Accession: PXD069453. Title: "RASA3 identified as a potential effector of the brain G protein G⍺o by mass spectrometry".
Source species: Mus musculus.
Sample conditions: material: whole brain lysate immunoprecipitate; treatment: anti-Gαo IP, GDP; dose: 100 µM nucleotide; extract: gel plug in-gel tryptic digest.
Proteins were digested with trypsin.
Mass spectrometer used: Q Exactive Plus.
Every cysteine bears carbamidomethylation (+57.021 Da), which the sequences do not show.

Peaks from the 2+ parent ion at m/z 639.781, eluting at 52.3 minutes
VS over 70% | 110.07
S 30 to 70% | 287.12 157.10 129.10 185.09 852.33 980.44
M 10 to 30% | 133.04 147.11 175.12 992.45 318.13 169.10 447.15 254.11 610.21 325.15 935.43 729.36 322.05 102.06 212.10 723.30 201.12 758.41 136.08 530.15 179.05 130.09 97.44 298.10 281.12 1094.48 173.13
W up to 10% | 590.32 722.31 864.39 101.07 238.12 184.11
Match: SPNKEIYCHM
Confidence: very high
Mods: only the fixed ones
Explained intensity: 57%
Cleavages seen: 7 of 9
Protein match: Guanine nucleotide-binding protein G(o) subunit alpha (Gnao1, P18872)
Taxon: Mus musculus
Specificity: one end was not made by the enzyme
Order taken from the database: S1-P2, H9-M10
Labelled peaks:
immonium E	102.06
immonium H	110.07
immonium C(cam)	133.04
immonium Y	136.08
a2	157.10
PN-CO internal	184.11
b2	185.09
PN internal	212.10
b3-H2O	281.12
y2	287.12
CH internal	298.10
y3	447.15
y4	610.21
y5	723.30
y6	852.33
y7	980.44
b8	992.45
y8	1094.48